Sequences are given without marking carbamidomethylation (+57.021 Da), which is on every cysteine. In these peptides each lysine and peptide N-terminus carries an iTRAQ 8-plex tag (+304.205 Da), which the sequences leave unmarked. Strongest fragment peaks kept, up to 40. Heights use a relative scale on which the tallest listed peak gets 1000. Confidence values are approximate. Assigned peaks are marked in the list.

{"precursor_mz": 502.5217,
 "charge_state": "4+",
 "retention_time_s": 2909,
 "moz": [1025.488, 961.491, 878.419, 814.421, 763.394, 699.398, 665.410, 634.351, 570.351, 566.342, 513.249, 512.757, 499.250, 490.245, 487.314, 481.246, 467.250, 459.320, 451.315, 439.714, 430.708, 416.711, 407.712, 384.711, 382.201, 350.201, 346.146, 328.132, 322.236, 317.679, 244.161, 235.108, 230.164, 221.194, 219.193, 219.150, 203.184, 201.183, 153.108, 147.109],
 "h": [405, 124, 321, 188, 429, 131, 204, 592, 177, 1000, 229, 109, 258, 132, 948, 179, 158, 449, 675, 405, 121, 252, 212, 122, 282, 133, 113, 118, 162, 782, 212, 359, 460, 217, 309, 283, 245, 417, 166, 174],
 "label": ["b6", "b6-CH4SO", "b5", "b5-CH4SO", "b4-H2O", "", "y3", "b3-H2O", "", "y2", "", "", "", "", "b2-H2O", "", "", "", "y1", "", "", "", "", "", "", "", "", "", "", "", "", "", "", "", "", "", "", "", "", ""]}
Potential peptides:
1) TVM[+15.9949]EN[-17.0265]FVAFVDK, 40%
Neutral mass: 2006.058 Da

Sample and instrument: Sample species: Capra hircus. Conditions of this sample: strain: Anhui white goat; material: ovary; itraq mix: prepubertal and pubertal ovaries. Digestion enzyme: trypsin. Mass spectrometer: Q Exactive HF.